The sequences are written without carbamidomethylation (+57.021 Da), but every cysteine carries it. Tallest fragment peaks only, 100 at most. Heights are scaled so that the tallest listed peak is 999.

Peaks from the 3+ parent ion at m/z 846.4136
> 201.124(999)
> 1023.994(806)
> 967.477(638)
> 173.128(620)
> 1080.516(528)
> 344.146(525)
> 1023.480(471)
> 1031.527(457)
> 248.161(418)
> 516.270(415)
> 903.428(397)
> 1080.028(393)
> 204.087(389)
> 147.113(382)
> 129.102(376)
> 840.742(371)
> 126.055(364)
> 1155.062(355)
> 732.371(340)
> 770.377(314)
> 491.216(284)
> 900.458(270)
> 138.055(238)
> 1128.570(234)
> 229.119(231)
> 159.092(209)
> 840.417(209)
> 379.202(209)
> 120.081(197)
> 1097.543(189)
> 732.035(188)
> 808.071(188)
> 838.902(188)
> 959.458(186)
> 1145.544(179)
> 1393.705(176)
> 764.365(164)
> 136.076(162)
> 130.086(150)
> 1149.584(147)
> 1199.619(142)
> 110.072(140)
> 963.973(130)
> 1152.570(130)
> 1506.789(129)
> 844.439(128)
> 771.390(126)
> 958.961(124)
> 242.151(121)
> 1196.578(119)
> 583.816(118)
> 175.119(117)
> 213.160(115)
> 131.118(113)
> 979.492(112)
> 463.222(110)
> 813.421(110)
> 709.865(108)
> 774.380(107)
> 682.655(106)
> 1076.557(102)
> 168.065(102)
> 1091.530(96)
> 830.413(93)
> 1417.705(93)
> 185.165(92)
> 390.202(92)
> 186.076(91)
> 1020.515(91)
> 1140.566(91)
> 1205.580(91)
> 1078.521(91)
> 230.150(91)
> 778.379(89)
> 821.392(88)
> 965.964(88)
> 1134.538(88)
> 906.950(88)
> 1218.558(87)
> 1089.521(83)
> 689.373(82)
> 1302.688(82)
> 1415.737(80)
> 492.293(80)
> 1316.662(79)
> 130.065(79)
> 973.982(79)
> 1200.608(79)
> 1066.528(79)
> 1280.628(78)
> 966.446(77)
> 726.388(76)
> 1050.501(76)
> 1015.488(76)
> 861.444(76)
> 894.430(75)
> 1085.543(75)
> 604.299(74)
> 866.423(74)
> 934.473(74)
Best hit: DIDFLKEEEHDRFLEEIMTK - 0.99
PTMs: none | Calculated mass: 2536.2156 Da | Error: +1.3 ppm | Backbone bonds with an ion: 17 of 19 | From protein: Inosine-5'-monophosphate dehydrogenase 2 (Impdh2, P24547) | Residues: 162-181 | Observed mass: 2536.219 Da
Matched peaks: 147.113 y1, 248.161 y2, 379.202 y3, 492.293 y4, 583.816 y9++, 709.865 y11++, 774.380 y12++, 838.902 y13++, 903.428 y14++, 967.477 y15++, 1097.543 y17++, 732.035 y17+++, 1155.062 y18++, 770.377 y18+++, 808.071 y19+++, 229.119 b2, 344.146 b3, 491.216 b4, 604.299 b5, 861.444 b7, 764.365 b12++, 894.430 b14++, 958.961 b15++, 1023.480 b16++, 1080.028 b17++, 1145.544 b18++, 129.102 y1-H2O, 130.086 y1-NH3, 230.150 y2-H2O, 732.371 y6-H2O, 1149.584 y9-NH3, 1015.488 y16-NH3++, 201.124 a2, 463.222 a4, 840.417 prec-H2O+++, 840.742 prec-NH3+++, 390.202 int(FLE), 110.072 H immonium, 120.081 F immonium, 959.458 b15++ M+1

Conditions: The sample was obtained from Mus musculus. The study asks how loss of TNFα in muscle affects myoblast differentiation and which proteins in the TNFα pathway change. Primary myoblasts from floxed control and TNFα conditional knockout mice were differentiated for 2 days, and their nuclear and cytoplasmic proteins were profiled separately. Sample conditions: material: primary myoblasts; genotype: floxed control (Tnf flox); time: 2 days differentiation; extract: cytoplasmic protein fraction. Cleavage enzyme: trypsin. Fragmentation by HCD; spectra measured on Orbitrap Exploris 480.